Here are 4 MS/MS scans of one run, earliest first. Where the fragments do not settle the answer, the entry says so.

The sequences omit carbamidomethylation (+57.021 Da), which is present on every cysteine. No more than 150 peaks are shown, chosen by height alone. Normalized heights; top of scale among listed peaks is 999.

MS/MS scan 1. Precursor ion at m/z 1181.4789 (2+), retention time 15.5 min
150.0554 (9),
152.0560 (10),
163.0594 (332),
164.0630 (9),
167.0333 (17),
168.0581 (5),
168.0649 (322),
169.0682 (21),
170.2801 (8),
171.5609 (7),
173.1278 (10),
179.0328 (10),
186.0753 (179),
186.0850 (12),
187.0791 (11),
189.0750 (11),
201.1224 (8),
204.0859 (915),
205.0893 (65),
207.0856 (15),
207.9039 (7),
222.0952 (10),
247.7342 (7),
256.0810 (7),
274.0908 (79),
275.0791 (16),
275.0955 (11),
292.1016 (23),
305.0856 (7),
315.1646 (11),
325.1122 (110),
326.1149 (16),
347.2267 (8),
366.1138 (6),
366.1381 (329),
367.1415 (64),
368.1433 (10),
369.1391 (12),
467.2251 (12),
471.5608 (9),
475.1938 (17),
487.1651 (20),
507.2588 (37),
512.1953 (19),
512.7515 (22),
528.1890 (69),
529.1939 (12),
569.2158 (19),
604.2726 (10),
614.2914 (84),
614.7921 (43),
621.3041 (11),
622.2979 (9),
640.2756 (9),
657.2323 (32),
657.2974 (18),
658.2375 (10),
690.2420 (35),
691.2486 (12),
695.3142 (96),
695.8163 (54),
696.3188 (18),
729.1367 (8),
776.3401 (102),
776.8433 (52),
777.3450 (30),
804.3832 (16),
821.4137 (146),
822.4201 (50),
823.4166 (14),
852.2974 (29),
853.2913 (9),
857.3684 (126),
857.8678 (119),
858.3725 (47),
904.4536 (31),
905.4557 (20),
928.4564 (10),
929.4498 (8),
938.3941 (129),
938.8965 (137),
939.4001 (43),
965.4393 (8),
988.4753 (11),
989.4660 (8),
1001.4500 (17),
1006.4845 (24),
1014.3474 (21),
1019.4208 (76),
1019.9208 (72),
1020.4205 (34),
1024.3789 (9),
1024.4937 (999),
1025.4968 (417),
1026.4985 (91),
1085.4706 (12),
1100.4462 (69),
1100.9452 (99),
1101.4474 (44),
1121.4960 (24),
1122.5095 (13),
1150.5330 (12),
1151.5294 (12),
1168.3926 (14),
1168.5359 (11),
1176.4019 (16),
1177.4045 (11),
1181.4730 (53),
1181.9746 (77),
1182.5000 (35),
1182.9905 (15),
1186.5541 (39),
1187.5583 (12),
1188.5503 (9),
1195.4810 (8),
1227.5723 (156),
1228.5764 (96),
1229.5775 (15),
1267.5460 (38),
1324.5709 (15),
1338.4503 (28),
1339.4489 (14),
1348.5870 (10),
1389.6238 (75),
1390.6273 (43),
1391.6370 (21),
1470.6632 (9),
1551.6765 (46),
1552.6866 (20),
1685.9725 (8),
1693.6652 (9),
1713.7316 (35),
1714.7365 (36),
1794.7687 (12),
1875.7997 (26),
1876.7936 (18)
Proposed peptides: {"SLNCTVK plus an N-glycan near 1541 Da; its composition is open": "90%"}
Peaks accounted for:
  1024.49 Y1
  204.09 HexNAc
  1025.50 Y1+i
  366.14 HexHexNAc
  168.06 HexNAc-2H2O
  186.08 HexNAc-H2O
  1227.57 Y2
  821.41 Y0
  857.37 Y5²⁺
  857.87 Y5²⁺+i
  776.34 Y4²⁺
  1228.58 Y2+i
  695.31 Y3²⁺
  1026.50 Y1+2i
  614.29 Y2²⁺
  1181.97 precursor²⁺+i
  1389.62 Y3
  528.19 Hex2HexNAc
  205.09 HexNAc+i
  367.14 HexHexNAc+i
  695.82 Y3²⁺+i
  1181.47 precursor²⁺
  776.84 Y4²⁺+i
  822.42 Y0+i
  858.37 Y5²⁺+2i
  1551.68 Y4
  614.79 Y2²⁺+i
  1390.63 Y3+i
  507.26 y4
  1714.74 Y5+i
  1713.73 Y5
  777.35 Y4²⁺+2i
  512.75 Y1²⁺
  169.07 HexNAc-2H2O+i
  1391.64 Y3+2i
  1552.69 Y4+i
  696.32 Y3²⁺+2i
  657.30 b6-H2O
  475.19 b4
  275.08 NC internal
  1229.58 Y2+2i
  823.42 Y0+2i
  529.19 Hex2HexNAc+i
  621.30 y5
  187.08 HexNAc-H2O+i
  315.16 b3
  173.13 a2
  368.14 HexHexNAc+2i
  604.27 y5-NH3
  201.12 TV internal

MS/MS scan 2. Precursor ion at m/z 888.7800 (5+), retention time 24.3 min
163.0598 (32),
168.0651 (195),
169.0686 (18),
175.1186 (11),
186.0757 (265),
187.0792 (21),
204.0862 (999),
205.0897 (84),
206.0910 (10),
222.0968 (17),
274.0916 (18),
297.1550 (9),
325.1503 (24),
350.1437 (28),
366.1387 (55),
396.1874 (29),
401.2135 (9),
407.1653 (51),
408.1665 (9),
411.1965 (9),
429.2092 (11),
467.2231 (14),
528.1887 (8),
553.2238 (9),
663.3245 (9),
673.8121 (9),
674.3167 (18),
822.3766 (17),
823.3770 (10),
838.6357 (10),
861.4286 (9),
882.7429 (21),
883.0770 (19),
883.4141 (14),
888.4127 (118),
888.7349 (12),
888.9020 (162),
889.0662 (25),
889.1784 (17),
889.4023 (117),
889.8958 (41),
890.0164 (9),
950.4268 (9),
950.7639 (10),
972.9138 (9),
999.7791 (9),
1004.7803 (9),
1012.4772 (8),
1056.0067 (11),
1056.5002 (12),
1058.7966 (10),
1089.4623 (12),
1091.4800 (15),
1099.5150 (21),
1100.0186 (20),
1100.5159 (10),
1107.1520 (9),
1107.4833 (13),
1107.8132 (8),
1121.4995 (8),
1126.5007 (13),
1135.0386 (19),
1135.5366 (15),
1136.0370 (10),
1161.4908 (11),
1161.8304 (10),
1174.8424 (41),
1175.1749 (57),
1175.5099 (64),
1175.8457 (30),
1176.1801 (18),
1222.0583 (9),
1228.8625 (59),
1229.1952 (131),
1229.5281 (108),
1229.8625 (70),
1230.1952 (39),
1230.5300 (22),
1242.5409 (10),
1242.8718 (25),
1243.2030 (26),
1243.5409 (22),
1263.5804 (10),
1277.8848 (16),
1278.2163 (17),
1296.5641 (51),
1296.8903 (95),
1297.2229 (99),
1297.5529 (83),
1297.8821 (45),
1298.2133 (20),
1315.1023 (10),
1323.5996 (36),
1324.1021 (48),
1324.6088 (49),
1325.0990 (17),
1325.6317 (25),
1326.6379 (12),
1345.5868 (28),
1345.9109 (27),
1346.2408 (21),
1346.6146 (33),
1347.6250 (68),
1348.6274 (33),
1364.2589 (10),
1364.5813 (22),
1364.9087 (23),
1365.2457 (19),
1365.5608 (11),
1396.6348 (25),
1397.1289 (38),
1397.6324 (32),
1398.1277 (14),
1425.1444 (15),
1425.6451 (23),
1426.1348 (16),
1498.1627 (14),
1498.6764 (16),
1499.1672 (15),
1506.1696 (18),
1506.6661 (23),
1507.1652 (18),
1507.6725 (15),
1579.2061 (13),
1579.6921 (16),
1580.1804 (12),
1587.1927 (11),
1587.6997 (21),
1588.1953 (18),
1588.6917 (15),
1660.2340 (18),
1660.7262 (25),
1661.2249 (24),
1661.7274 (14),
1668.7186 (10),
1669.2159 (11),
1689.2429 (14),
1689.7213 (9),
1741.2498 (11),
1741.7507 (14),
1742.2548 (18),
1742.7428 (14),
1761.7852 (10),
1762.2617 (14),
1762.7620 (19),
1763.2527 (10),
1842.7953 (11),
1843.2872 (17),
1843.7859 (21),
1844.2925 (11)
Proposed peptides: {"FTFTSHTPGDHQICLHSNSTR, glycosylated (about 1997 Da of glycan, composition uncertain)": "90%"}
Peaks accounted for:
  204.09 HexNAc
  186.08 HexNAc-H2O
  168.07 HexNAc-2H2O
  205.09 HexNAc+i
  366.14 HexHexNAc
  407.17 PGDH internal
  1324.61 Y1²⁺+2i
  1324.10 Y1²⁺+i
  1397.13 Y1+Fuc²⁺+i
  1323.60 Y1²⁺
  1397.63 Y1+Fuc²⁺+2i
  396.19 b3
  1396.63 Y1+Fuc²⁺
  1425.65 Y2²⁺+i
  1506.67 Y3²⁺+i
  1843.79 y16-NH3+i
  882.74 Y1³⁺
  187.08 HexNAc-H2O+i
  1587.70 Y4²⁺+i
  883.08 Y1³⁺+i
  169.07 HexNAc-2H2O+i
  1588.20 Y4²⁺+2i
  1506.17 Y3²⁺
  1507.17 Y3²⁺+2i
  822.38 b7
  1325.10 Y1²⁺+3i
  1426.13 Y2²⁺+2i
  1498.68 Y2+Fuc²⁺+i
  1425.14 Y2²⁺
  1507.67 Y3²⁺+3i
  1588.69 Y4²⁺+3i
  1091.48 b10
  1499.17 Y2+Fuc²⁺+2i
  1498.16 Y2+Fuc²⁺
  1398.13 Y1+Fuc²⁺+3i
  883.41 Y1³⁺+2i
  1126.50 b20-NH3²⁺
  175.12 y1
  1587.19 Y4²⁺
  1842.80 y16-NH3
  206.09 HexNAc+2i
  823.38 b7+i
  408.17 PGDH internal+i

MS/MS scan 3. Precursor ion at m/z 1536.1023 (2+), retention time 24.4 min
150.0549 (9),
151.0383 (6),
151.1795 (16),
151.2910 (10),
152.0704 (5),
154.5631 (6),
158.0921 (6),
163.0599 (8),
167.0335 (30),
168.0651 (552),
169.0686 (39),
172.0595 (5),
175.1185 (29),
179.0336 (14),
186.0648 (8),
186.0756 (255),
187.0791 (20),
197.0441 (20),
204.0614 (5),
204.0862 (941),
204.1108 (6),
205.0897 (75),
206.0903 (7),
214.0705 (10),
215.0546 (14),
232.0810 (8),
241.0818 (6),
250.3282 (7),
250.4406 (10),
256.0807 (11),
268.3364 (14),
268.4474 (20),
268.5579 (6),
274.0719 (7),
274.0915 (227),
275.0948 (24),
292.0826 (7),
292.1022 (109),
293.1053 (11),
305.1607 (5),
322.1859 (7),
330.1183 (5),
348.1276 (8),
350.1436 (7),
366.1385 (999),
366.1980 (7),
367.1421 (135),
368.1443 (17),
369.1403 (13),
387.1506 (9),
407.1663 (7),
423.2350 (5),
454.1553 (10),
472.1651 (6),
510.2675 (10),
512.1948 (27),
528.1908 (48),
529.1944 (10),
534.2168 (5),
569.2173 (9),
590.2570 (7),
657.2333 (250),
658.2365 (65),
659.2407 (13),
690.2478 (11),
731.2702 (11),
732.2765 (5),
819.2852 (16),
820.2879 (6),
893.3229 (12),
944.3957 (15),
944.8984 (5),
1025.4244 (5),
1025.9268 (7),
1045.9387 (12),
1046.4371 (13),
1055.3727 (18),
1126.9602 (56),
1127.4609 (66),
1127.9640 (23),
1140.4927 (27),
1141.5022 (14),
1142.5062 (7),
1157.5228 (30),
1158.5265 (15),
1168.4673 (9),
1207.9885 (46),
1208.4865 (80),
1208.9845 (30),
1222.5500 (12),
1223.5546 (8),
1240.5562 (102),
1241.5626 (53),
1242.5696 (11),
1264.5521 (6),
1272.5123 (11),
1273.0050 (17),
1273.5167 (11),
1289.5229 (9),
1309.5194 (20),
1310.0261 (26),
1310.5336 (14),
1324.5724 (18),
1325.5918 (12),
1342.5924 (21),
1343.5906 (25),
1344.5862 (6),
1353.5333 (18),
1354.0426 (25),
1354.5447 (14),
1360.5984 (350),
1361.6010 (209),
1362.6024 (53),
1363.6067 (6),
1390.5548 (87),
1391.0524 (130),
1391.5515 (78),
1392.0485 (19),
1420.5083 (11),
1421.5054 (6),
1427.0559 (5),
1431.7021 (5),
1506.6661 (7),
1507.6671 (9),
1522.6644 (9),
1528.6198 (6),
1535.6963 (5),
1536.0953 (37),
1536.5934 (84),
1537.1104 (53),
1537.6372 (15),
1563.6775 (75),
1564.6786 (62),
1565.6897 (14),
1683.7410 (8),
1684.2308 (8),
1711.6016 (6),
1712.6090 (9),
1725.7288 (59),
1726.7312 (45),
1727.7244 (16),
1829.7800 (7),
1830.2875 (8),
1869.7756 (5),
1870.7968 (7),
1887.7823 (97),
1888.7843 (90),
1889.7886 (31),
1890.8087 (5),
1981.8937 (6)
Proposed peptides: none found

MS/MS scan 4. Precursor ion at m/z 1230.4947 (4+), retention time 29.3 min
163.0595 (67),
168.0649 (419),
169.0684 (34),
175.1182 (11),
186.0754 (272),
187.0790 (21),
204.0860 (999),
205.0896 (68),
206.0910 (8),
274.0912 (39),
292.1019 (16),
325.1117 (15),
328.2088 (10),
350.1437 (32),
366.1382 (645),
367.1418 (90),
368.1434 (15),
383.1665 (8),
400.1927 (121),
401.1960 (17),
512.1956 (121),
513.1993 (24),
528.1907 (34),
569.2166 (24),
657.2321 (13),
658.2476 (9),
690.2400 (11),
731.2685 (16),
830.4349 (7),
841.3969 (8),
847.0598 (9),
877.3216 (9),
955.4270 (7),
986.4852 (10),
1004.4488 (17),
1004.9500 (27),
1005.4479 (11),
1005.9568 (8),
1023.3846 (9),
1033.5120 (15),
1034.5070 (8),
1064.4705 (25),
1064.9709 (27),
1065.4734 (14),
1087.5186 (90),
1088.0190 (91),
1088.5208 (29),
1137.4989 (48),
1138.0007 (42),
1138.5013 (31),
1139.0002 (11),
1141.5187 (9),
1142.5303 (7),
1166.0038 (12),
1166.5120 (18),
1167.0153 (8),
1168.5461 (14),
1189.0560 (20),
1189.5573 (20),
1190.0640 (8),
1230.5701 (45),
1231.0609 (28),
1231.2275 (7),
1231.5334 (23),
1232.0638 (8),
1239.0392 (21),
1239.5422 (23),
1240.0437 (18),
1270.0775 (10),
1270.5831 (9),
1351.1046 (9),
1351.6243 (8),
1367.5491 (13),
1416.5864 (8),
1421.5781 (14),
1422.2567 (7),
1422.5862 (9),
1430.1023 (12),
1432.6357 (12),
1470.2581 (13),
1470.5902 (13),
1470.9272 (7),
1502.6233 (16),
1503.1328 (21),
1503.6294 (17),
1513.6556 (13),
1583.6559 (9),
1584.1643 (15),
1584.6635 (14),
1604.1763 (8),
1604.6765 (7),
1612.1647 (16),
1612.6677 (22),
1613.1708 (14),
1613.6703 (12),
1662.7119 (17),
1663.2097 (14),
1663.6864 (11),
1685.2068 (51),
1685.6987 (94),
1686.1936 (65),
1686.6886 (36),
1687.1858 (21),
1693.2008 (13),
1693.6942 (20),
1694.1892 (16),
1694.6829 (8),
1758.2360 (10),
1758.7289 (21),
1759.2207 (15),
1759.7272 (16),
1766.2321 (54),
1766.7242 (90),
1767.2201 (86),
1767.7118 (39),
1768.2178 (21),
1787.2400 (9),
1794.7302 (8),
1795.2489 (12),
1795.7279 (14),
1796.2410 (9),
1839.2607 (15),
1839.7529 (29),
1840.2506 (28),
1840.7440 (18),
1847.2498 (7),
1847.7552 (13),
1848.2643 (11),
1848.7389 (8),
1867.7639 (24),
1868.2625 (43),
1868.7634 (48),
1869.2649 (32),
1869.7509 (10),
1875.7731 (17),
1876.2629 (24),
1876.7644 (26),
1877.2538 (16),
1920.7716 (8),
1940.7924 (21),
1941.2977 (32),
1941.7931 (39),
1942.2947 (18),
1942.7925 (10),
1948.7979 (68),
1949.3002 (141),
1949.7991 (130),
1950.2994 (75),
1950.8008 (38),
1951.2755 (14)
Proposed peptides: {"RQDPASWN[Glycan:HexNAc7Hex7Fuc1NeuAc1]ETFAEMSR at M+1": "90%"}
Peaks accounted for:
  204.09 HexNAc
  366.14 HexHexNAc
  168.06 HexNAc-2H2O
  186.08 HexNAc-H2O
  400.19 b3
  512.20 HexHexNAcFuc
  367.14 HexHexNAc+i
  205.09 HexNAc+i
  1137.50 Y1+Fuc²⁺
  1138.00 Y1+Fuc²⁺+i
  274.09 NeuAc-H2O
  169.07 HexNAc-2H2O+i
  528.19 Hex2HexNAc
  1138.50 Y1+Fuc²⁺+2i
  1064.97 Y1²⁺+i
  1064.47 Y1²⁺
  513.20 HexHexNAcFuc+i
  1239.54 Y2+Fuc²⁺+i
  1239.04 Y2+Fuc²⁺
  187.08 HexNAc-H2O+i
  1166.51 Y2²⁺+i
  1240.04 Y2+Fuc²⁺+2i
  401.20 b3+i
  292.10 NeuAc
  368.14 HexHexNAc+2i
  1065.47 Y1²⁺+2i
  657.23 HexHexNAcNeuAc
  1166.00 Y2²⁺
  175.12 y1
  1663.69 b14
  1139.00 Y1+Fuc²⁺+3i
  206.09 HexNAc+2i
  1167.02 Y2²⁺+2i

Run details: The protein sample was treated with trypsin for digestion. Fragmentation: HCD.